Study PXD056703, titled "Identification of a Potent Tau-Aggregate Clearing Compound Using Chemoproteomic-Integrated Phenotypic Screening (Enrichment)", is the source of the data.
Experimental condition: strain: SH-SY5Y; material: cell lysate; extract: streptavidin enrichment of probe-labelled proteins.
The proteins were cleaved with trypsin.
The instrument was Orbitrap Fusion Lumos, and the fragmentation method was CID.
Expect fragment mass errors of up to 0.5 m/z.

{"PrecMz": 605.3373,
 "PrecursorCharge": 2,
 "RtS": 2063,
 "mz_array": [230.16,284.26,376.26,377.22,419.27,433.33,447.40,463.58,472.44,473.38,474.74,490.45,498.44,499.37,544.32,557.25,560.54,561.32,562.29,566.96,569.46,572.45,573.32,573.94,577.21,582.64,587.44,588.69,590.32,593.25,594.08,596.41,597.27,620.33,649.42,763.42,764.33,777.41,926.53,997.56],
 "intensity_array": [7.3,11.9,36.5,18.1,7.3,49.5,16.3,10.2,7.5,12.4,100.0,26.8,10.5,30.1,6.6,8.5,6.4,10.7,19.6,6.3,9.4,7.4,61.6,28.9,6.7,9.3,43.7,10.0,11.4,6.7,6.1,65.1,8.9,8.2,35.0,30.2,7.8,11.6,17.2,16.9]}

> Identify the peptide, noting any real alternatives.
VIAYNSEGK(tmt)
ID confidence: 99%

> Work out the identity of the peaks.
ion	m/z
y1	376.26
y2	433.33
y3	562.29
y4	649.42
y5	763.42
y6	926.53
y7	997.56
y7 2+	499.37
b3	284.26
b4	447.40
b5	561.32
b7	777.41
y7-H2O 2+	490.45
a4	419.27
a6	620.33
parent-H2O 2+	596.41
y5 M+1	764.33

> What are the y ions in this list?
y1, y2, y3, y4, y5, y6 and y7.